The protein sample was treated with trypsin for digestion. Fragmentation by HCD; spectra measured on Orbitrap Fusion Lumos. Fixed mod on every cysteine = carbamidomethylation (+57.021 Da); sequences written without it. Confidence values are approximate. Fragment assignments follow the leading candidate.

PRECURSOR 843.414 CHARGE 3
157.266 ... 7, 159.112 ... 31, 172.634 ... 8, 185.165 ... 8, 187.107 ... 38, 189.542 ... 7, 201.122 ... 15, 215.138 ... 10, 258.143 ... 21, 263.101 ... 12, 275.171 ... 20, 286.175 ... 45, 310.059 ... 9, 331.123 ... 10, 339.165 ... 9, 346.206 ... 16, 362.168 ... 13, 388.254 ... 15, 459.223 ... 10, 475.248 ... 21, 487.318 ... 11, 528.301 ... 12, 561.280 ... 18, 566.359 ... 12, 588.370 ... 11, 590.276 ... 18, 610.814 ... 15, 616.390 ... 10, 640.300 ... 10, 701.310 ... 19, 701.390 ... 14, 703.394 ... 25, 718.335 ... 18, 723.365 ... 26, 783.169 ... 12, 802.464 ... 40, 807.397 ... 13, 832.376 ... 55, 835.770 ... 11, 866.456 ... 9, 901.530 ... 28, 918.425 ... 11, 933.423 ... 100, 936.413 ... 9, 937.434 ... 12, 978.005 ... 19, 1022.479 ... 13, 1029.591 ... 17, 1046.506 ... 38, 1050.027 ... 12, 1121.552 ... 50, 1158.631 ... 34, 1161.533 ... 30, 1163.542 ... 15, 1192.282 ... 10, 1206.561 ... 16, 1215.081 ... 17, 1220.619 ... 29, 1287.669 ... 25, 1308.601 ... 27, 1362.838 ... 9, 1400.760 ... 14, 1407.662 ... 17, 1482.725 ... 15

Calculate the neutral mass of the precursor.
It comes to 2527.220 Da, via (m/z − 1.00728) × 3.

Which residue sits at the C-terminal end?
The residue is lysine (K).

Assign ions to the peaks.
mz,ion
159.112,a2
187.107,b2
215.138,internal-LT
258.143,y2-NH3
263.101,internal-FD
275.171,y2
331.123,internal-SQD
346.206,y3
362.168,internal-VFD
475.248,y4
561.280,b11 2+
590.276,y5
610.814,b12 2+
701.310,y6-NH3
718.335,y6
832.376,y7
933.423,y8
937.434,b9
1046.506,y9
1050.027,y19 2+
1121.552,b11
1161.533,y10
1206.561,y22-NH3 2+
1215.081,y22 2+
1220.619,b12
1308.601,y11
1407.662,y12
1482.725,b14

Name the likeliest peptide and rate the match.
VSQDDALAHLAVFDLTNQDEAQK
Est. probability: 0.99